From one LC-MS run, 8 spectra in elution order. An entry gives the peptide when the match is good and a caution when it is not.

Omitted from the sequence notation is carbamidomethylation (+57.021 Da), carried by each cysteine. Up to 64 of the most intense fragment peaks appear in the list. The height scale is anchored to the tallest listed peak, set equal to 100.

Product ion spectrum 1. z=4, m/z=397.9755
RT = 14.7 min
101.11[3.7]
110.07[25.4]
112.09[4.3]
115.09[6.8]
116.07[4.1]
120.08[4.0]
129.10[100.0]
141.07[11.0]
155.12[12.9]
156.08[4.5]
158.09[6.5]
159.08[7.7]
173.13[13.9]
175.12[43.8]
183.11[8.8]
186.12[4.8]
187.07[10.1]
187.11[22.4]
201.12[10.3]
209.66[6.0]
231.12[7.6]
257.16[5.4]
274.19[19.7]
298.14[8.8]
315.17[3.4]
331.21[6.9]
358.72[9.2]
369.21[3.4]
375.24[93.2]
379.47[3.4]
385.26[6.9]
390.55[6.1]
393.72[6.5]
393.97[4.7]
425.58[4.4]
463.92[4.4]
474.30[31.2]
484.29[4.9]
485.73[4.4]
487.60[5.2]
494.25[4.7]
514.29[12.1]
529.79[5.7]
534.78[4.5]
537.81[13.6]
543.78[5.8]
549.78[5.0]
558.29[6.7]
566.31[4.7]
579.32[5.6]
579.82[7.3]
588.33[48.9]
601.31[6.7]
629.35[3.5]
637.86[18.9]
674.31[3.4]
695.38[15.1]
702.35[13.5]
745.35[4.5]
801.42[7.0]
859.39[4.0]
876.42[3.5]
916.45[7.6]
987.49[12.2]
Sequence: KADVTSRDGGKVTVR - 0.99
Modified residues: none; Chemical formula: C65H117N23O23; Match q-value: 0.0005; Peptide ends: one end was not made by the enzyme; Stretches of unproven order: S6-D8
What each peak is: 101.11: a1 | 112.09: imm(R-NH3) | 158.09: y1-NH3 | 159.08: AD-CO internal | 173.13: VT-CO internal | 175.12: y1 | 183.11: b2-NH3 | 186.12: GK internal | 187.07: AD internal | 201.12: VT internal | 257.16: y2-NH3 | 274.19: y2 | 298.14: b3-NH3 | 315.17: b3 | 358.72: y7²⁺ | 375.24: y3 | 393.72: prec-NH3⁴⁺ | 393.97: prec-NH3⁴⁺+i | 425.58: y12³⁺ | 463.92: y13³⁺ | 474.30: y4 | 485.73: b10-NH3²⁺ | 487.60: y14³⁺ | 494.25: b10²⁺ | 537.81: y10²⁺ | 549.78: b11-NH3²⁺ | 558.29: b11²⁺ | 579.32: y11-H2O²⁺ | 579.82: y11-NH3²⁺ | 588.33: y11²⁺ | 629.35: y12-NH3²⁺ | 637.86: y12²⁺ | 695.38: y13²⁺ | 987.49: b10

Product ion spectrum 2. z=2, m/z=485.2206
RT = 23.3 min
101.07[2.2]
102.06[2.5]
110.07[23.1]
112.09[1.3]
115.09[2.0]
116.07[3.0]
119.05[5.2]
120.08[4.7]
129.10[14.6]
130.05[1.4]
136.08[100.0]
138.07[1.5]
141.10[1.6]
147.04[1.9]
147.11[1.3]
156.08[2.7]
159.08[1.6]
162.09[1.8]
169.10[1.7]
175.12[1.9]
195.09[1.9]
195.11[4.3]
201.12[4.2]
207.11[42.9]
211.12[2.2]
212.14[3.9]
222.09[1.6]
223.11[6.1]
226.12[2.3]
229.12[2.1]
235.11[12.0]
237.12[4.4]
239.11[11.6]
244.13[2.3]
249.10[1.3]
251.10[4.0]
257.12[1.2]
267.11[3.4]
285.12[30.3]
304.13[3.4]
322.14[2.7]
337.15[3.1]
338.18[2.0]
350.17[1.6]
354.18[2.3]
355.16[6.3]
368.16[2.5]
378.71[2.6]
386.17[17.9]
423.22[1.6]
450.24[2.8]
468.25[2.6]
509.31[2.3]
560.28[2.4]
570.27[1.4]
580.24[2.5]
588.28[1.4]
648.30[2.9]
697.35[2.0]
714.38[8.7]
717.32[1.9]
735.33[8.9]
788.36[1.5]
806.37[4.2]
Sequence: YASYVTHE - 0.99
Modified residues: none; Chemical formula: C44H60N10O15; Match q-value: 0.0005; Peptide ends: one end was not made by the enzyme; Stretches of unproven order: Y4-V5, H7-E8
What each peak is: 102.06: imm(E) | 110.07: imm(H) | 130.05: y1-H2O | 136.08: imm(Y) | 159.08: AS internal | 201.12: VT internal | 207.11: a2 | 211.12: TH-CO internal | 223.11: SY-CO internal | 235.11: b2 | 239.11: TH internal | 251.10: SY internal | 267.11: y2-H2O | 285.12: y2 | 304.13: b3-H2O | 322.14: b3 | 338.18: VTH internal | 350.17: SYV internal | 368.16: y3-H2O | 386.17: y3 | 648.30: y5 | 717.32: y6-H2O | 735.33: y6 | 788.36: y7-H2O | 806.37: y7

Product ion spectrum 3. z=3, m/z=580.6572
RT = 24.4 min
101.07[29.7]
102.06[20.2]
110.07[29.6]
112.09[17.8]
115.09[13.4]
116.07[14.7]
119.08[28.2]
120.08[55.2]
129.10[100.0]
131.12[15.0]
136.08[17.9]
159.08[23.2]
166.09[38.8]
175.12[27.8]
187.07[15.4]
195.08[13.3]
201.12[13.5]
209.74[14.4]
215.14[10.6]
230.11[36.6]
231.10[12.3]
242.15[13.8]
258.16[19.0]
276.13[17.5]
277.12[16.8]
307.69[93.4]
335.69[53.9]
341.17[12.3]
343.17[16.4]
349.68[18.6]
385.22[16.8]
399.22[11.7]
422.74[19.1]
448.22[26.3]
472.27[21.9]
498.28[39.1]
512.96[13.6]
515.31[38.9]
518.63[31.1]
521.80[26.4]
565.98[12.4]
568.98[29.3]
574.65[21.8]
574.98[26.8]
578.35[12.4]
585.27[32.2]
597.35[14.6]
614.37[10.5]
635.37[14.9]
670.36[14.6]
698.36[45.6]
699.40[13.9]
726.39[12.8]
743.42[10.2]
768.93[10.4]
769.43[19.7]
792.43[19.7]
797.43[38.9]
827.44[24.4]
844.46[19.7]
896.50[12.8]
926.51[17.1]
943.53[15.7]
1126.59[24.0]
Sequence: GERQNIVVTEVPRSR - 0.99
Modified residues: none; Chemical formula: C72H126N26O24; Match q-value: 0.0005; Peptide ends: one end was not made by the enzyme; Stretches of unproven order: G1-E2, P12-S14
What each peak is: 101.07: imm(Q) | 102.06: imm(E) | 112.09: imm(R-NH3) | 159.08: a2 | 175.12: y1 | 187.07: b2 | 201.12: VT internal | 231.10: TE internal | 258.16: y4²⁺ | 307.69: y5²⁺ | 341.17: b6-NH3²⁺ | 343.17: b3 | 349.68: b6²⁺ | 399.22: b7²⁺ | 422.74: y7²⁺ | 472.27: y8²⁺ | 498.28: y4-NH3 | 515.31: y4 | 518.63: y13³⁺ | 521.80: y9²⁺ | 574.65: prec-H2O³⁺ | 574.98: prec-NH3³⁺ | 578.35: y10²⁺ | 585.27: b5 | 597.35: y5-NH3 | 614.37: y5 | 635.37: y11²⁺ | 670.36: a6 | 698.36: b6 | 699.40: y12²⁺ | 726.39: y6-NH3 | 743.42: y6 | 768.93: y13-NH3²⁺ | 769.43: a7 | 797.43: b7 | 827.44: y7-NH3 | 844.46: y7 | 896.50: b8 | 926.51: y8-NH3 | 943.53: y8 | 1126.59: b10

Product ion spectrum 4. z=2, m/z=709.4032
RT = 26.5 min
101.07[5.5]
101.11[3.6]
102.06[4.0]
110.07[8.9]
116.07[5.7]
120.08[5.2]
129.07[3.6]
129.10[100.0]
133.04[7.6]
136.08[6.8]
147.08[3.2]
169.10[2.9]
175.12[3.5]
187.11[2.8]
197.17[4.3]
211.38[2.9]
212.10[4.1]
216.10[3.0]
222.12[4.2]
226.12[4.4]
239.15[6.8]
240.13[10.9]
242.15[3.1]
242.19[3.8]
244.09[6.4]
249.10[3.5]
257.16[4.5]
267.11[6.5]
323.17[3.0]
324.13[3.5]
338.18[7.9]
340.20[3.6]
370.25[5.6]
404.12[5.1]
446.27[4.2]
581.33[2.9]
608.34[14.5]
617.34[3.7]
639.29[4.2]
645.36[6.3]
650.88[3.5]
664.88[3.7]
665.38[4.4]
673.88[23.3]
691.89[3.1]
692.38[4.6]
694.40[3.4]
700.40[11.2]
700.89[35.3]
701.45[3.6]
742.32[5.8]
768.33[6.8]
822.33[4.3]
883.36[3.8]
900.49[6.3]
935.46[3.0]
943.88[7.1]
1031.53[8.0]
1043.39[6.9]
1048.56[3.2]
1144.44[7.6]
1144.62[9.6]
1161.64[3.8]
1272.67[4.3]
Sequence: KQIMSEVRSRIA - 0.99
Modified residues: none; Chemical formula: C59H108N20O18S; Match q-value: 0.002; Taxon: Macrostomum lignano; Peptide ends: one end was not made by the enzyme; Stretches of unproven order: M4-E6, V7-R8, S9-R10
What each peak is: 101.07: imm(Q) | 101.11: a1 | 102.06: imm(E) | 239.15: b2-H2O | 240.13: b2-NH3 | 257.16: b2 | 370.25: b3 | 446.27: y4 | 581.33: y10²⁺ | 608.34: b10²⁺ | 645.36: y11²⁺ | 664.88: b11²⁺ | 665.38: b11²⁺+i | 700.40: prec-H2O²⁺ | 700.89: prec-NH3²⁺ | 701.45: y6 | 900.49: y8-NH3 | 1031.53: y9-NH3 | 1048.56: y9 | 1144.62: y10-NH3 | 1161.64: y10 | 1272.67: y11-NH3

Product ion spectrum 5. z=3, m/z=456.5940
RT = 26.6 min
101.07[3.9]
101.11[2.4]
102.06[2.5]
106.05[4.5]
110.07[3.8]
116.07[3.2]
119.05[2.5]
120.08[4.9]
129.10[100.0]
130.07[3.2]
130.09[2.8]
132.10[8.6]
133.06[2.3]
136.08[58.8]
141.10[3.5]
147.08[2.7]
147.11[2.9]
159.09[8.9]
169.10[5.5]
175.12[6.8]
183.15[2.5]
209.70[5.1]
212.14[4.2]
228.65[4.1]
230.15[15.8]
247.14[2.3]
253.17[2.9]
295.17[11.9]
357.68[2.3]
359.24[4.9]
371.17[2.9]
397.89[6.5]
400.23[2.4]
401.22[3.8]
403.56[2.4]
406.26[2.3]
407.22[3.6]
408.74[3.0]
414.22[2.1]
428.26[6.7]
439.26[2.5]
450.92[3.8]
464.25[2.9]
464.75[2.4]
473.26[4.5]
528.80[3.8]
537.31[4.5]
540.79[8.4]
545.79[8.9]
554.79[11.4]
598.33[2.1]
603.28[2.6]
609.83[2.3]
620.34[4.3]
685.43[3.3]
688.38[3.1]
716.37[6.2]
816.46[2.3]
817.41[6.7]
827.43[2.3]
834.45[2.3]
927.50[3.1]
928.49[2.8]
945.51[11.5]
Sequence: KGSSRQSITKYL - 0.90
Modified residues: none; Chemical formula: C59H102N18O19; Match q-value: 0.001; Peptide ends: one end was not made by the enzyme; Stretches of unproven order: G2-T9
What each peak is: 101.07: imm(Q) | 101.11: a1 | 132.10: y1 | 136.08: imm(Y) | 169.10: b2-NH3 | 295.17: y2 | 357.68: b7-NH3²⁺ | 414.22: b8-NH3²⁺ | 450.92: prec-NH3³⁺ | 464.25: b9-H2O²⁺ | 464.75: b9-NH3²⁺ | 473.26: b9²⁺ | 528.80: b10-NH3²⁺ | 537.31: b10²⁺ | 609.83: b11-H2O²⁺ | 620.34: y11²⁺ | 927.50: b9-H2O | 928.49: b9-NH3 | 945.51: b9

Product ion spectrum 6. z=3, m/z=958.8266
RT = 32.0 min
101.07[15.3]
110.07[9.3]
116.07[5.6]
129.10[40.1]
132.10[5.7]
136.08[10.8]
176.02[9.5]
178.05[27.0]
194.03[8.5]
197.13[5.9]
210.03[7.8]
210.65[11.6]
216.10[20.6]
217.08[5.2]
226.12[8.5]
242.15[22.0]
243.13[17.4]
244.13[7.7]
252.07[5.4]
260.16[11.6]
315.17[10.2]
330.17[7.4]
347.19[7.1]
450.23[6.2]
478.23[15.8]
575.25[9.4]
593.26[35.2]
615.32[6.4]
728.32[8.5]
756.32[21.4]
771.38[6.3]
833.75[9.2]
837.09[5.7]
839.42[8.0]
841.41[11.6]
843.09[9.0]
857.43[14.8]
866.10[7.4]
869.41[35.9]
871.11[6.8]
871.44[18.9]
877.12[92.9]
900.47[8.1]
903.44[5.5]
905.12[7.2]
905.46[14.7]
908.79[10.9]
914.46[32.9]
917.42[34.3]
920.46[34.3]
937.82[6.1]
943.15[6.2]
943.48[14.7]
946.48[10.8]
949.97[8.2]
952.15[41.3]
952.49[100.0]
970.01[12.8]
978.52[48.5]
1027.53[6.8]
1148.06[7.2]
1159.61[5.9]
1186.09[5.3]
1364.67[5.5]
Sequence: KDLQTSEDRRNQLERENAQLTSQL selected as M+2 - 0.90
Modified residues: none; Chemical formula: C116H198N40O45; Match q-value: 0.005; Stretches of unproven order: K1-D2, Q4-D8, N11-E14, R15-T21
What each peak is: 101.07: imm(Q) | 132.10: y1 | 226.12: b2-H2O | 242.15: y2-H2O | 243.13: y2-NH3 | 244.13: b2 | 260.16: y2 | 330.17: y3-NH3 | 347.19: y3 | 615.32: b10²⁺ | 839.42: y21³⁺ | 857.43: b14²⁺ | 877.12: y22³⁺ | 900.47: y15²⁺ | 917.42: b8 | 952.15: prec-H2O³⁺ | 952.49: prec-NH3³⁺ | 970.01: y16-NH3²⁺ | 978.52: y16²⁺ | 1027.53: y17-NH3²⁺ | 1148.06: b19-NH3²⁺ | 1159.61: y10 | 1186.09: y20-NH3²⁺

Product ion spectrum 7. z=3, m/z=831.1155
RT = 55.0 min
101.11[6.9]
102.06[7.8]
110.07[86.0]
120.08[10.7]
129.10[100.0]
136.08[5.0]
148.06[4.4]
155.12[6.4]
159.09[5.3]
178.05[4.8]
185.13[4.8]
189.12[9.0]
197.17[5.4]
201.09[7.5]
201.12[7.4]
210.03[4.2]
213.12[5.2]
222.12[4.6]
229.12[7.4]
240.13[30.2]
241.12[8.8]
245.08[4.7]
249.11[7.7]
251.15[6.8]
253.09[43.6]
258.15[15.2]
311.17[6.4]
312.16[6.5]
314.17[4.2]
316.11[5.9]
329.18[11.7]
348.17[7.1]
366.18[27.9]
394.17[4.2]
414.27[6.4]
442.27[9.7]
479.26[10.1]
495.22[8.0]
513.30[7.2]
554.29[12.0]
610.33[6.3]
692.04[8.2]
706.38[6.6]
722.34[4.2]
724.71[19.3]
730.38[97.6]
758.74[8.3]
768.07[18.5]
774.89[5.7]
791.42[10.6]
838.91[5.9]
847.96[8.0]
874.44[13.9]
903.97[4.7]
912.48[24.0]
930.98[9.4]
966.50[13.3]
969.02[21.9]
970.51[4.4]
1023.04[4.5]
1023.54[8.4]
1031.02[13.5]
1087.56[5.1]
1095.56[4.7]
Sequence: KEALAQAEEERLVNIELHDLLG selected as M+1 - 0.90
Modified residues: none; Chemical formula: C108H180N30O37; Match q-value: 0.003; Stretches of unproven order: K1-E2, Q6-V13, H18-L20, L21-G22
What each peak is: 101.11: a1 | 102.06: imm(E) | 110.07: imm(H) | 189.12: y2 | 213.12: b4-NH3²⁺ | 240.13: b2-H2O | 241.12: b2-NH3 | 258.15: b2 | 311.17: b3-H2O | 312.16: b3-NH3 | 314.17: EAL internal | 329.18: b3 | 366.18: LHD internal | 414.27: a4 | 442.27: b4 | 479.26: LHDL internal | 495.22: ELHD internal | 513.30: b5 | 554.29: y5 | 791.42: b14²⁺ | 847.96: b15²⁺ | 903.97: b16-NH3²⁺ | 912.48: b16²⁺ | 969.02: b17²⁺ | 1023.54: y9

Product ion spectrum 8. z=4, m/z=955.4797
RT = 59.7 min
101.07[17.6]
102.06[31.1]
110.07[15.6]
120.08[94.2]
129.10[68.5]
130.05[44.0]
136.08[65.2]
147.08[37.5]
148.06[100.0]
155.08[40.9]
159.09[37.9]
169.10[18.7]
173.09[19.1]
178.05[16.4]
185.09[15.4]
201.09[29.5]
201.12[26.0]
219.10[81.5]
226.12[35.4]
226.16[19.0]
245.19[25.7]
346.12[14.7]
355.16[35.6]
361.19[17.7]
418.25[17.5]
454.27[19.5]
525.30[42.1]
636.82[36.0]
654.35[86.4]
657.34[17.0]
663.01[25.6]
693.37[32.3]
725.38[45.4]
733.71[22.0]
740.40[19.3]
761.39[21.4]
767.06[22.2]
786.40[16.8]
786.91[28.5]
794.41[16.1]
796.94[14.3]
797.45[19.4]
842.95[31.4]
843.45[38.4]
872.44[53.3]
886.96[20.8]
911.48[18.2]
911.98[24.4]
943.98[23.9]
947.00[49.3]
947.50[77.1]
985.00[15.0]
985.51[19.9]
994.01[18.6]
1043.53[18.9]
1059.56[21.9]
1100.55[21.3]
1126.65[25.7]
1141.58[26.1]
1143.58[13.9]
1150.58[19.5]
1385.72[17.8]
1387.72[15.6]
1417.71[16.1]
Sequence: KFLQDLDHFQIWLSN[Deamidated]TQTTVATEDIPKDLAEAE selected as M+1 - 0.45; else KFLQDLDHFQIWLSNTQ[Deamidated]TTVATEDIPKDLAEAE selected as M+1 - 0.30; else KFLQDLDHFQIWLSNTQTTVATEDIPKDLAEAE selected as M+2 - 0.15
The extra dalton could be deamidation or an isotope peak.
What each peak is (best match): 101.07: imm(Q) | 102.06: imm(E) | 110.07: imm(H) | 120.08: imm(F) | 130.05: y1-H2O | 148.06: y1 | 159.09: imm(W) | 201.09: y2-H2O | 219.10: y2 | 346.12: TED internal | 454.27: DIPK internal | 525.30: PKDLA internal | 636.82: b10²⁺ | 654.35: PKDLAE internal | 693.37: b11²⁺ | 786.40: b12²⁺ | 786.91: b12²⁺+i | 842.95: b13²⁺ | 843.45: b13²⁺+i | 872.44: y8 | 943.98: b15²⁺ | 985.51: y9 | 1100.55: y10 | 1150.58: b19-H2O²⁺ | 1385.72: b11

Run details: Sample species: Macrostomum lignano. The study identifies the proteins behind temporary adhesion in the flatworm Macrostomum lignano. Adhesive footprints from intact and tail-amputated worms, deglycosylated tail tissue, and lectin PNA pull-downs with blocked-lectin controls were analysed by LC-MS/MS after digestion with different proteases. Sample details: strain: DV1; material: tail tissue; extract: deglycosylated. The protease here was Lys-N. MS/MS on Q Exactive, fragmentation by HCD.